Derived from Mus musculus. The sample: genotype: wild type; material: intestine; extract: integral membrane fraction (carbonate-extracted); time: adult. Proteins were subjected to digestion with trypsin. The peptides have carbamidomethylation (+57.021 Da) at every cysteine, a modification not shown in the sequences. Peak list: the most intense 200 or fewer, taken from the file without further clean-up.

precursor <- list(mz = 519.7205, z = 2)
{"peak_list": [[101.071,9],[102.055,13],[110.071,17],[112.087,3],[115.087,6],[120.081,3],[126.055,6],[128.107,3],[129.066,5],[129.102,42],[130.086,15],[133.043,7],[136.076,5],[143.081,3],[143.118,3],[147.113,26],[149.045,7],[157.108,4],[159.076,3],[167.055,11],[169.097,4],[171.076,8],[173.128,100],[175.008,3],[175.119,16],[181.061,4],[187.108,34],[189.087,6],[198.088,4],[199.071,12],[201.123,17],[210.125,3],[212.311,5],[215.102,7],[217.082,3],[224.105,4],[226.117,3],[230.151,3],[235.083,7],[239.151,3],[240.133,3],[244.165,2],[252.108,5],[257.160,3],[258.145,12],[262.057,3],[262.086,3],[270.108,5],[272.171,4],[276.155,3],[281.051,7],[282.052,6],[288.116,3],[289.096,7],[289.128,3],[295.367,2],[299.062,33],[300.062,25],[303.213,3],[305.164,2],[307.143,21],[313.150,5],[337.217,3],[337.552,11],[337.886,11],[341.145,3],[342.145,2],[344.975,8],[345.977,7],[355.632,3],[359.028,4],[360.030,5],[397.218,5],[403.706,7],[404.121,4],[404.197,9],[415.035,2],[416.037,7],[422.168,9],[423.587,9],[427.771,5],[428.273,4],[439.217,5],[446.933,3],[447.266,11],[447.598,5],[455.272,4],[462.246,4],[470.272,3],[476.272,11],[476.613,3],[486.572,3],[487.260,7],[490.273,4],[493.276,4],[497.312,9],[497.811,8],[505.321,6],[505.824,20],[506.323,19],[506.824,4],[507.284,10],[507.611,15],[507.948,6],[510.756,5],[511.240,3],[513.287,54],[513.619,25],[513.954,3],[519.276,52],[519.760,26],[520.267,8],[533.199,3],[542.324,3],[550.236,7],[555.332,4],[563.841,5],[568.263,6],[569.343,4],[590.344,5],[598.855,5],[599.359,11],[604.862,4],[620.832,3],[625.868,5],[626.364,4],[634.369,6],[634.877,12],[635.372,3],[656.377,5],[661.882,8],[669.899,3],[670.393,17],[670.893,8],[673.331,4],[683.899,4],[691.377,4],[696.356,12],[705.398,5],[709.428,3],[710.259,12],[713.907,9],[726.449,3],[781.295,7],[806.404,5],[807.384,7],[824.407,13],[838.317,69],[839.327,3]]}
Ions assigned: 147.113 (y1+), 307.143 (y2+), 422.168 (y3+), 710.259 (y5+), 355.632 (y5++), 781.295 (y6+), 838.317 (y7+), 201.123 (b2+), 258.145 (b3+), 129.102 (y1-H2O+), 130.086 (y1-NH3+), 533.199 (y4-NH3+), 240.133 (b3-H2O+), 173.128 (a2+), 230.151 (a3+), 289.096 (int GAC), 404.121 (int CQD), 101.071 (immonium Q), 133.043 (immonium C(cam)), 839.327 (y7+ isotope)
Assignment: SLGACQDCK 99%
Molecular formula: C39H67N13O16S2 | Calculated monoisotopic mass: 1037.4270 Da | Matched intensity: 28% | Bonds covered: 6 of 8 | Precursor neutral mass: 1037.426 Da